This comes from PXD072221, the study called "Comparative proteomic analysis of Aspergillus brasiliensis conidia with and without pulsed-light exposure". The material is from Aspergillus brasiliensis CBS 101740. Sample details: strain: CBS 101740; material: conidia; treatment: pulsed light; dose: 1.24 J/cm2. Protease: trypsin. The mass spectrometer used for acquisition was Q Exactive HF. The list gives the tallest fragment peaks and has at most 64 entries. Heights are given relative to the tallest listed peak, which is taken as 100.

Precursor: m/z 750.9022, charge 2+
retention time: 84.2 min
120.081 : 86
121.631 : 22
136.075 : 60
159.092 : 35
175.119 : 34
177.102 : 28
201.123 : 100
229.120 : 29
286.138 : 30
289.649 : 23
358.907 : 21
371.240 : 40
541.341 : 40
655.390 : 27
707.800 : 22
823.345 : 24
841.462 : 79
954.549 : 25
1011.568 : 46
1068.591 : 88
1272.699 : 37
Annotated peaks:
175.119  y1 +R
371.240  y3 +PV
541.341  y5 +GL
655.390  y6 +N
841.462  y7 +W
954.549  y8 +L
1011.568  y9 +G
1068.591  y10 +G
1272.699  y12 +GF
229.120  b2 +DI
286.138  b3 +G
201.123  a2
120.081  F immonium
159.092  W immonium
Peptide: DIGFGGLWNGLPVR
Est. probability: 0.99
Modified residues: none | Formula: C70H105N19O18 | Precursor mass error: +0.9 ppm | Matched intensity: 78% | Protein: Mitochondrial thiamine pyrophosphate carrier 1 (ASPBRDRAFT_143710, A0A1L9UVA5) | Location: 330-343 | Taxon: Aspergillus brasiliensis | Measured neutral mass: 1499.790 Da